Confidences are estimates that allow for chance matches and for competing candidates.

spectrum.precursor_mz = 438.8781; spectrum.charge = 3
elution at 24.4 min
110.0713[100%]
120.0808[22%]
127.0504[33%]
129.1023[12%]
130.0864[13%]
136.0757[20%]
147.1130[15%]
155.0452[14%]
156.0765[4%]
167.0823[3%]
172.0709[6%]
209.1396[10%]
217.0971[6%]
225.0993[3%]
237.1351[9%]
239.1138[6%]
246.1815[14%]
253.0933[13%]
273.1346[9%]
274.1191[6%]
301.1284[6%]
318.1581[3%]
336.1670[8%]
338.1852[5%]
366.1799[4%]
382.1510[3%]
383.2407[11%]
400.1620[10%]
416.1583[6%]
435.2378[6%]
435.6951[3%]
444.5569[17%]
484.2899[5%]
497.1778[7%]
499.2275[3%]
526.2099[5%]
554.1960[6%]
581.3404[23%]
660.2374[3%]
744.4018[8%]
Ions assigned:
m/z 147.1130: y1 +K
m/z 246.1815: y2 +V
m/z 383.2407: y3 +H
m/z 484.2899: y4 +T
m/z 581.3404: y5 +P
m/z 744.4018: y6 +Y
m/z 172.0709: b2 +GN
m/z 129.1023: y1-H2O
m/z 130.0864: y1-NH3
m/z 155.0452: b2-NH3
m/z 301.1284: b3-H2O
m/z 416.1583: b4-H2O
m/z 554.1960: b5-NH3
m/z 209.1396: int. HV-CO
m/z 225.0993: int. DH-CO
m/z 237.1351: int. HV
m/z 239.1138: int. TH
m/z 253.0933: int. DH
m/z 318.1581: int. PTH-H2O
m/z 336.1670: int. PTH
m/z 338.1852: int. THV
m/z 400.1620: int. FDH
m/z 435.2378: int. PTHV
m/z 499.2275: int. HYPT
m/z 110.0713: immonium H
m/z 120.0808: immonium F
m/z 136.0757: immonium Y
Best match: GNFDHYPTHVK
Posterior probability: 99%
Elemental formula: C60H83N17O17
Calculated mass: 1313.6153 Da
Share of listed intensity explained: 77%
Bond coverage: 7 of 10
Neutral mass: 1313.612 Da
Order taken from the database: G1-N2, F3-H5

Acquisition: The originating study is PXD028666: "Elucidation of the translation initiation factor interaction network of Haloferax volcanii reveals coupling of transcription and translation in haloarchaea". This one is from Haloferax volcanii. Conditions of this sample: material: cytoplasmic extract, nickel affinity eluate; extract: His6-tag co-affinity isolation, tryptic digest. Proteins were subjected to digestion with trypsin. The mass spectrometer used was LTQ Orbitrap Velos, with HCD as the fragmentation method.